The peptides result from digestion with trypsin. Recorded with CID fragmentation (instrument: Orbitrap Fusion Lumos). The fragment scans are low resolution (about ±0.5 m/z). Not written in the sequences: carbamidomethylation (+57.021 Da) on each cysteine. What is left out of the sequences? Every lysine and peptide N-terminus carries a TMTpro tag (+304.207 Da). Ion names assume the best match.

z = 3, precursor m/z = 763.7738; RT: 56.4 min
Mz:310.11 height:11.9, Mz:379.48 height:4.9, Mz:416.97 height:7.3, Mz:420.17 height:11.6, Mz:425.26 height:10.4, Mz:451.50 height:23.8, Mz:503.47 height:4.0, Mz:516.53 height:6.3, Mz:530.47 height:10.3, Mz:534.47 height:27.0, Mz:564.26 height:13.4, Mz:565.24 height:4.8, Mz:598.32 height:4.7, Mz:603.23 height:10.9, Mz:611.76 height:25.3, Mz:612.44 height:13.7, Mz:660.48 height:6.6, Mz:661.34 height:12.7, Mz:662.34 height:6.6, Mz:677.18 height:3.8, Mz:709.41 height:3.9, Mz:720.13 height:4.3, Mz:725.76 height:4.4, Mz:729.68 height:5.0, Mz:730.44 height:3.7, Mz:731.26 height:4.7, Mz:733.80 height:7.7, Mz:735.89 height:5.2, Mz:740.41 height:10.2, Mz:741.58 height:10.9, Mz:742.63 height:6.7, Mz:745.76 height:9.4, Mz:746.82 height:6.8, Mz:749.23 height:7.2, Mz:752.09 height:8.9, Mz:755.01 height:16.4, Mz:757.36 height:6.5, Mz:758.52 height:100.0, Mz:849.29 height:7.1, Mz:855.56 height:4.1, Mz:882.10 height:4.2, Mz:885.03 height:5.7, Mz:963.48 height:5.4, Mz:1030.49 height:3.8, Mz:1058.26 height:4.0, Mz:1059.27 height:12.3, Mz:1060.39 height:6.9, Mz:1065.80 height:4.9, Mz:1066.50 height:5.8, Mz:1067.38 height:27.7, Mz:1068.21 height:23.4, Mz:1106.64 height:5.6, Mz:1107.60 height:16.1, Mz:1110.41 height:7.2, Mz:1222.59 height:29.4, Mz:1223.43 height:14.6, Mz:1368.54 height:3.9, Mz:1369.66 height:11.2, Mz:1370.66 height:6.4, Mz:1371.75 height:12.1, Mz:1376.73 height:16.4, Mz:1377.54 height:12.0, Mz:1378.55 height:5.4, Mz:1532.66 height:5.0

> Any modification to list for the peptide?
No modifications to list.

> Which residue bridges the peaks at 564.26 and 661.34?
The residue mass of proline (P) is 97.05, which matches the gap of 97.08.

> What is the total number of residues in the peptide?
Length: 15 residues.

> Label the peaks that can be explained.
y1 +K 451.50, y2 +I 564.26, y3 +P 661.34, y4 +P 758.52, y7 +PPD 1067.38, y7++ 534.47, b5 849.29, b5++ 425.26, b7 +PI 1059.27, b7++ 530.47, b8 +Y 1222.59, b8++ 611.76, b9++ +P 660.48, y4-H2O 740.41, b8-NH3++ or b8-H2O++ 603.23, y2 iso1 565.24, y3 iso1 662.34, b7 iso1 1060.39, y7 iso1 1068.21, b8 iso1 1223.43

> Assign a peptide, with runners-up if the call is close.
TTARDPIYPPDPPIK - near certain

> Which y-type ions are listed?
y1, y2, y3, y4 and y7.

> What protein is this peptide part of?
Titin (TTN, Q8WZ42), residues 16930 to 16944.